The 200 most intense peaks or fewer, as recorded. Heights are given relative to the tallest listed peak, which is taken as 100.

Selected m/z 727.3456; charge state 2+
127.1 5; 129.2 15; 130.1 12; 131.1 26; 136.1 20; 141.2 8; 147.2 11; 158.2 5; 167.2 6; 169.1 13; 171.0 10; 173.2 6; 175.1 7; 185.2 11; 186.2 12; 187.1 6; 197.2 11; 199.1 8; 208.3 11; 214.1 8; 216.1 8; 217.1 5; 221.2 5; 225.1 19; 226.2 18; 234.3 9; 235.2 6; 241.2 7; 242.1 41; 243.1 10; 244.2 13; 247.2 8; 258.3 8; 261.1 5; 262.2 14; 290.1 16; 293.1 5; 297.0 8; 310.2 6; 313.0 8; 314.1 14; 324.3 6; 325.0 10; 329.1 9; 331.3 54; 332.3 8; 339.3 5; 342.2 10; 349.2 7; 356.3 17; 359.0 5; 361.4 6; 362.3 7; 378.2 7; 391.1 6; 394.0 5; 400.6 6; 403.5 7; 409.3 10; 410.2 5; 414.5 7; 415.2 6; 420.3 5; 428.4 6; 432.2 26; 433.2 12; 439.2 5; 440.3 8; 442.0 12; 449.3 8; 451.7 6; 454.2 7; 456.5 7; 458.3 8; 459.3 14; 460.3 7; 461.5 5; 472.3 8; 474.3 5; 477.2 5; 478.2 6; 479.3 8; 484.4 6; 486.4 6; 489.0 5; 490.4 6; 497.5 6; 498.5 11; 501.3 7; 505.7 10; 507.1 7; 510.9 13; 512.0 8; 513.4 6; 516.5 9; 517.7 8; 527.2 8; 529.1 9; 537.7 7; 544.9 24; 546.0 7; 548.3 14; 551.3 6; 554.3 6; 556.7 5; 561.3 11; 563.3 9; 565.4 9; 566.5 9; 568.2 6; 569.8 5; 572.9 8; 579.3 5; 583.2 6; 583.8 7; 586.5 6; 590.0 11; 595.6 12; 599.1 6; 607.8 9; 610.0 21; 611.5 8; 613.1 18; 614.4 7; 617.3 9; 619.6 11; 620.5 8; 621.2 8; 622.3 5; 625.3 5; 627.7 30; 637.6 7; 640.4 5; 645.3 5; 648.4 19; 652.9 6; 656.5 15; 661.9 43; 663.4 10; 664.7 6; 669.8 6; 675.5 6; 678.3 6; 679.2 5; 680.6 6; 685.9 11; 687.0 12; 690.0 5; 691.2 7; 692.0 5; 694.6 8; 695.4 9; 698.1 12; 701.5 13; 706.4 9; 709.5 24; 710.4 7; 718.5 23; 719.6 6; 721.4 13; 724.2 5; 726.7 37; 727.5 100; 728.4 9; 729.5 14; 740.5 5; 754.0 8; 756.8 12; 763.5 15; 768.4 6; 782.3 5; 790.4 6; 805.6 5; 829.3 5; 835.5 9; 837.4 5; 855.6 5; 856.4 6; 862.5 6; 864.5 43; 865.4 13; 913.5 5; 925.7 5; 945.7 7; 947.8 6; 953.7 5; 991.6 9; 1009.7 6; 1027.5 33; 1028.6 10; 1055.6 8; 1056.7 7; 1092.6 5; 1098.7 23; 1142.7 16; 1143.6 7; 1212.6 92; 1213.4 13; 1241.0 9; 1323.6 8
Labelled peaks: 147.2 (y1), 234.3 (y2), 331.3 (y3), 432.2 (y4), 561.3 (y5), 648.4 (y6), 763.5 (y7), 864.5 (y8), 1027.5 (y9), 1098.7 (y10), 1212.6 (y11), 242.1 (b2), 356.3 (b3), 129.2 (y1-H2O), 661.9 (y12-H2O^2+), 225.1 (b2-NH3), 339.3 (b3-NH3), 409.3 (b4-H2O), 214.1 (a2), 718.5 (precursor-H2O^2+), 136.1 (imm(Y)), 865.4 (y8 isotope), 1028.6 (y9 isotope), 1213.4 (y11 isotope)
Possible identities:
#1 IQNAYTDSETPSK | firm
PTMs: none
Calculated monoisotopic mass: 1452.6733 Da
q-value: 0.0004
Protein: Tryptophan--tRNA ligase (trpS, P57602)

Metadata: The sample comes from Buchnera aphidicola str. APS (Acyrthosiphon pisum). Sample details: strain: APS (symbiont of Acyrthosiphon pisum); material: Buchnera cells isolated from pea aphids; host: Acyrthosiphon pisum line LSR1, 4th instar. The protease used was trypsin. Measurements were performed with Orbitrap Fusion as the instrument. Fragment m/z values are accurate only to about 0.5.